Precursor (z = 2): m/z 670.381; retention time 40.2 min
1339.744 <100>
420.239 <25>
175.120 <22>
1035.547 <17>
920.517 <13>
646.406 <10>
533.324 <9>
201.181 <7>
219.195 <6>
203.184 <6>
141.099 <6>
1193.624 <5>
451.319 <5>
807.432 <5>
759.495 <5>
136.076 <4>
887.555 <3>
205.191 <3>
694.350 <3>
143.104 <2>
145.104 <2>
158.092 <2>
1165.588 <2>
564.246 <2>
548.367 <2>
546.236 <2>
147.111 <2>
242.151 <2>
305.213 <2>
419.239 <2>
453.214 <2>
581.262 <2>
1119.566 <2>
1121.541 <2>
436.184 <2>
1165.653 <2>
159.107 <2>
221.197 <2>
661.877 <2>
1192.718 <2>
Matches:
- (+304.21)-DILIQYDR - 99%
PTMs: an iTRAQ 8-plex tag on the N-terminus
Chemical formula: C53[13C]7H98N15[15N]O18
Theoretical neutral mass: 1338.7450 Da
Intensity explained: 72%
Backbone bonds with an ion: 6 of 7
Precursor neutral mass: 1338.747 Da
Peak assignments: 136.076 is imm(Y), 158.092 is y1-NH3+, 175.120 is y1+, 305.213 is tag ion, 420.239 is b1+, 436.184 is y3-NH3+, 453.214 is y3+, 533.324 is b2+, 564.246 is y4-NH3+, 581.262 is y4+, 646.406 is b3+, 661.877 is p-NH3++, 694.350 is y5+, 759.495 is b4+, 807.432 is y6+, 887.555 is b5+, 920.517 is y7+, 1165.653 is b7+, 1339.744 is p+

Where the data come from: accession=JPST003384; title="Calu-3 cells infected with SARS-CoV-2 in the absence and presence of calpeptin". Sample: Homo sapiens. The protease used was trypsin. Acquisition was done on TripleTOF 5600.